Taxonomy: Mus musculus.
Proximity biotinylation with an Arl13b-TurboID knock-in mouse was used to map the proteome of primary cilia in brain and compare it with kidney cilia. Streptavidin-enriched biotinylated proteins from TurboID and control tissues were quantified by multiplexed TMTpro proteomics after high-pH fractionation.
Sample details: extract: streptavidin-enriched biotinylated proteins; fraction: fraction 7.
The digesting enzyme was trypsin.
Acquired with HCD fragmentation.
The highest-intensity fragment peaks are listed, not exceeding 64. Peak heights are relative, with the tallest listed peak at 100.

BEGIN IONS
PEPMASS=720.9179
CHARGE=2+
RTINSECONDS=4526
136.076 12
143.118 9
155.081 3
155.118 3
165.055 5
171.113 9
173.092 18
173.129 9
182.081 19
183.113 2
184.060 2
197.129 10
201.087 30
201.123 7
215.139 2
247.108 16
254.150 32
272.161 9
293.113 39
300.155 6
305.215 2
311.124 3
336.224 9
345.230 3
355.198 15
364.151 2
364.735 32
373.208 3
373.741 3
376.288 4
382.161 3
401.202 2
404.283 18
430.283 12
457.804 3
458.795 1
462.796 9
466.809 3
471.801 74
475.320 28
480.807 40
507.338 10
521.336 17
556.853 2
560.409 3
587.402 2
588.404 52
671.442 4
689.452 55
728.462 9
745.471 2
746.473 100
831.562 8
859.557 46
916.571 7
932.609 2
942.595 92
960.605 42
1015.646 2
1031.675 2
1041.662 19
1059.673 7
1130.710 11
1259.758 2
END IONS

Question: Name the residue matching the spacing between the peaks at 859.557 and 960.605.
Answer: The gap comes to 101.048. The residue that fits is threonine (T), residue mass 101.048.

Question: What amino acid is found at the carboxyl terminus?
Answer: Tyrosine [Y].

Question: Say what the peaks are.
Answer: imm(Y) 136.076 | GL-CO internal 143.118 | GL internal 171.113 | AE-CO internal 173.092 | TV-CO internal 173.129 | y1 182.081 | TV-H2O internal 183.113 | LT-H2O internal 197.129 | AE internal 201.087 | TV internal 201.123 | LT internal 215.139 | LTG-H2O internal 254.150 | LTG internal 272.161 | y2-H2O 293.113 | VAE internal 300.155 | intact tag 305.215 | y2 311.124 | y3-H2O 364.151 | TGLT internal 373.208 | a1 376.288 | y3 382.161 | TVAE internal 401.202 | b1 404.283 | b2 475.320 | a3 560.409 | b3 588.404 | b4-H2O 671.442 | b4 689.452 | b5-H2O 728.462 | b5 746.473 | a6 831.562 | b6 859.557 | a7 932.609 | b7-H2O 942.595 | b7 960.605 | a8 1031.675 | b8-H2O 1041.662 | b8 1059.673 | b9 1130.710 | b10 1259.758

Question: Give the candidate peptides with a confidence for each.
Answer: (tmtpro)-VALTGLTVAEY
Est. probability: 99%

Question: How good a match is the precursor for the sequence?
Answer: The computed m/z is 720.9171; the error is therefore +1.1 ppm.

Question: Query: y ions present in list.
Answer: y1, y2 and y3.

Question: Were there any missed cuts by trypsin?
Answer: No, none.

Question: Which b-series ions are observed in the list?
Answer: b1, b2, b3, b4, b5, b6, b7, b8, b9 and b10.